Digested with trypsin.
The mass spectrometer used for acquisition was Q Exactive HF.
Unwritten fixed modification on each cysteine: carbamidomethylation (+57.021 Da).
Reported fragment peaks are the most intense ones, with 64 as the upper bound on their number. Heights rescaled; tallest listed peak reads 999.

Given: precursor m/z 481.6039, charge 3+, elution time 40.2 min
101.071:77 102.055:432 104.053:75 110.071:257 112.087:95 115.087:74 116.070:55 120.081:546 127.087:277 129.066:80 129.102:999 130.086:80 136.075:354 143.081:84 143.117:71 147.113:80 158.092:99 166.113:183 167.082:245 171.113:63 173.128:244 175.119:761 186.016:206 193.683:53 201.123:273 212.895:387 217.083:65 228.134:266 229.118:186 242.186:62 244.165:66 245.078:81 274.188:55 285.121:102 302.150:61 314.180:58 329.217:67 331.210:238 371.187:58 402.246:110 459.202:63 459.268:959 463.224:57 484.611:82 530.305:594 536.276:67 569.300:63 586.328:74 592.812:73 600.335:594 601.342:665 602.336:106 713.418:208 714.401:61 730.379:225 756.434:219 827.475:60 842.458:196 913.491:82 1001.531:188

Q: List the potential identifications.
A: KTVGVDIEAAGAGVR
Probability correct: 99%
Alternative assignments: nothing close

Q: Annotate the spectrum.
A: 101.071 (AG-28 internal), 102.055 (imm E), 112.087 (imm R-17), 115.087 (AA-28 internal), 129.066 (AG internal), 143.081 (AA internal), 158.092 (y1-17), 173.128 (TV-28 internal), 175.119 (y1), 201.123 (TV internal), 228.134 (AGV internal), 229.118 (DI internal), 274.188 (y2), 314.180 (y3-17), 329.217 (b3), 331.210 (y3), 402.246 (y4), 459.268 (y5), 530.305 (y6), 600.335 (b6), 601.342 (y7), 713.418 (b7), 730.379 (y8), 842.458 (b8), 913.491 (b9)

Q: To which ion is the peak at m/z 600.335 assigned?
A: m/z 600.335 is due to b6, that is, the first 6 residues (KTVGVD), charge 1+.

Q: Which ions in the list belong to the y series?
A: y1, y2, y3, y4, y5, y6, y7 and y8.